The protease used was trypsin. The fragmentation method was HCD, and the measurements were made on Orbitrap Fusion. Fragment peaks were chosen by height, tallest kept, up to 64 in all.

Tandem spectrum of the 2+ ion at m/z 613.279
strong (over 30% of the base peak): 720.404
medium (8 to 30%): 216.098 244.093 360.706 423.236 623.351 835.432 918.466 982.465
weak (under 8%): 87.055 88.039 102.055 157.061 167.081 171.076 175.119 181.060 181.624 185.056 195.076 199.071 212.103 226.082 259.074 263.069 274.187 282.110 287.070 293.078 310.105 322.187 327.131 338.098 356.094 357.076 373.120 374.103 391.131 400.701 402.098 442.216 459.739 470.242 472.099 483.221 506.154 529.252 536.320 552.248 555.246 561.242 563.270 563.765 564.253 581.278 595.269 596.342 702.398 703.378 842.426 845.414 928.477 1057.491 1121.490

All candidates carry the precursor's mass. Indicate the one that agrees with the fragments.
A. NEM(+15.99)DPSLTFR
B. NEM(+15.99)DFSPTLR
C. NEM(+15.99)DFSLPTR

NEM(+15.99)DPSLTFR, option A.

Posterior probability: 99%
Peak labels: 87.055 (a1); 88.039 (imm. D); 102.055 (imm. E); 175.119 (y1); 216.098 (a2); 226.082 (b2-H2O); 244.093 (b2); 263.069 (internal-M(+15.99)D); 322.187 (y2); 327.131 (b3-CH4SO); 360.706 (y6++); 373.120 (b3-H2O); 374.103 (b3-NH3); 391.131 (b3); 423.236 (y3); 483.221 (y8-NH3++); 506.154 (b4); 536.320 (y4); 581.278 (precursor-CH4SO++); 623.351 (y5); 702.398 (y6-H2O); 703.378 (y6-NH3); 720.404 (y6); 835.432 (y7); 918.466 (y8-CH4SO); 982.465 (y8)